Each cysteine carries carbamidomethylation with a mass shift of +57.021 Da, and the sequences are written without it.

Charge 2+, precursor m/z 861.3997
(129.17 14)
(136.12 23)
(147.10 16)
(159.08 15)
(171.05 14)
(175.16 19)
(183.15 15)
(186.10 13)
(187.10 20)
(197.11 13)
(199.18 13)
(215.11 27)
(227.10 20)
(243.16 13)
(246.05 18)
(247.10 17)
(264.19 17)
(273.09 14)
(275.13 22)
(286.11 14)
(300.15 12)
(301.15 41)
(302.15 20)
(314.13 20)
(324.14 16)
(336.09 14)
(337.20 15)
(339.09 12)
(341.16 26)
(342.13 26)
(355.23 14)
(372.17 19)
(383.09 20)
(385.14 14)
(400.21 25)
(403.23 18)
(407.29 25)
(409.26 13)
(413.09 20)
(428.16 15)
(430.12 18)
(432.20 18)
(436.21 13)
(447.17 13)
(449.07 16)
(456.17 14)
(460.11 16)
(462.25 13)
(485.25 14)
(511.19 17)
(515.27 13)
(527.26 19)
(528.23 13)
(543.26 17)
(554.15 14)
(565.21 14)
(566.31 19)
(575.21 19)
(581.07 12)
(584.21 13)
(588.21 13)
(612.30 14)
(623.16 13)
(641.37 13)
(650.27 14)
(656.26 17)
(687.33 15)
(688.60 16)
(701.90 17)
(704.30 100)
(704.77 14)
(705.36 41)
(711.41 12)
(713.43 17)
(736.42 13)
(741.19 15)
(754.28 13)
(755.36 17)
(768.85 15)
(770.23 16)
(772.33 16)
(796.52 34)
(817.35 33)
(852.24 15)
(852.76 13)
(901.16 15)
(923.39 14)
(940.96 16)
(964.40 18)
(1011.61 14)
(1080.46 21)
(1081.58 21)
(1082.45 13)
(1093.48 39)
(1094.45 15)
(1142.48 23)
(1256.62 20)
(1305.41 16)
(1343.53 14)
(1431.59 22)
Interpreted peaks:
| m/z | ion |
|---|---|
| 136.12 | imm. Y |
| 175.16 | y1+ |
| 264.19 | a2+ |
| 275.13 | b2-NH3+ |
| 385.14 | y4-H2O+ |
| 403.23 | y4+ |
| 409.26 | y8++ |
| 449.07 | b4-NH3+ |
| 460.11 | y5+ |
| 687.33 | y7-NH3+ |
| 704.30 | y7+ |
| 741.19 | b6-NH3+ |
| 817.35 | y8+ |
| 964.40 | y9+ |
| 1093.48 | y10+ |
| 1094.45 | y10+ isotope |
| 1256.62 | y11+ |
| 1343.53 | y12+ |
Suggested sequence: QYSSYEFLPFGGGNR (very strong)
Share of listed intensity explained: 23% | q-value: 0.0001 | Source protein: Cytochrome P450 (Tery_0181, Q11A02) | Measured neutral mass: 1720.785 Da | Stretches of unproven order: Q1-S3, P9-F10, G12-N14

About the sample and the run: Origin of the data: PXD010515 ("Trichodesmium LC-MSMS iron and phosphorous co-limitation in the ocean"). Sample origin: Trichodesmium erythraeum IMS101. Conditions of this sample: strain: IMS101. Digestion protease: trypsin. The mass spectrometer used for acquisition was Orbitrap Fusion. Low-resolution MS/MS; allow 0.5 m/z on fragment masses.